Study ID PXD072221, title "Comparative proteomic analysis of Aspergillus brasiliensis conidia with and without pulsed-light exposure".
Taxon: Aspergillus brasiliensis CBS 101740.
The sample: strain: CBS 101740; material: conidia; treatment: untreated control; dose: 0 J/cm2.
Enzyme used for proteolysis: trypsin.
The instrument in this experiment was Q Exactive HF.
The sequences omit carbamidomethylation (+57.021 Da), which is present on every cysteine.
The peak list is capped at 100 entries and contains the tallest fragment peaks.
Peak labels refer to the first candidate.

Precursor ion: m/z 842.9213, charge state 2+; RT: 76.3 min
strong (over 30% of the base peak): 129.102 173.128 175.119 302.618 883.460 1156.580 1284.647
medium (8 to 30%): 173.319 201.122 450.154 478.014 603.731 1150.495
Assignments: y1 (175.119), y7 (883.460), y9 (1156.580), y10 (1284.647), b2 (201.122), a2 (173.128)
Proposed peptide: SIEAQCLGFEVYLR, very likely, 90%
Modifications: only the fixed ones
Chemical formula: C75H117N19O23S
Calculated monoisotopic mass: 1683.8290 Da
Matched intensity: 58%
Cleavages seen: 5 of 13
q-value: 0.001
Protein's organism: Aspergillus brasiliensis
Order taken from the database: S1-I2, E3-A4, C6-L7, G8-L13